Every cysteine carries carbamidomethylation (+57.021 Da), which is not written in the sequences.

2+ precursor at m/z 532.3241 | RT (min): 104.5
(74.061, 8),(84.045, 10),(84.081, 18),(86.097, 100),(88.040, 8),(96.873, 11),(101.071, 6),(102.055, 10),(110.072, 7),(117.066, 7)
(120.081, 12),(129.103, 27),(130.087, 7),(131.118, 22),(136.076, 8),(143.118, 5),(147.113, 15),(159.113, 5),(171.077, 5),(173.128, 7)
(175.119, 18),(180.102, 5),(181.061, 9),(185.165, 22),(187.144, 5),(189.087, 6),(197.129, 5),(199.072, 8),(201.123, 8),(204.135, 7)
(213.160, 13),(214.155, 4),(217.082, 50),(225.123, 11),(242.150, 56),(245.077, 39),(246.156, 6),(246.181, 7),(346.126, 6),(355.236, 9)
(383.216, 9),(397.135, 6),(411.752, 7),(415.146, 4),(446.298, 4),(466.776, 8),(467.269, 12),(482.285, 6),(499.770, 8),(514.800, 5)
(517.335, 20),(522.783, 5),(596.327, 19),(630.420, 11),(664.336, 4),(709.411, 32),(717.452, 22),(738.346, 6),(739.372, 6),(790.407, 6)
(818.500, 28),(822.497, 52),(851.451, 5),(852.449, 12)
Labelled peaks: 86.097 is imm L/I; 242.150 is b2; 822.497 is y7; 709.411 is y6; 818.500 is b7; 596.327 is y5; 175.119 is y1; 467.269 is y8-NH3++; 225.123 is b2-NH3; 84.045 is imm Q-NH3; 355.236 is b3; 383.216 is y3; 110.072 is imm H; 411.752 is y7++; 246.156 is y2; 101.071 is imm Q; 482.285 is y4; 214.155 is a2
Candidates:
#1 LQILNVHAR (secure)
Modified residues: none; Error: +3.6 ppm; Intensity explained: 44%; Cleavages seen: 7 of 8; Observed mass: 1062.634 Da; Order taken from the database: L1-Q2

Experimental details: Sample details: organism: Synechococcus; treatment: cyanophage infection. Digested with trypsin. Instrument used: Q Exactive. Fragmentation used: HCD.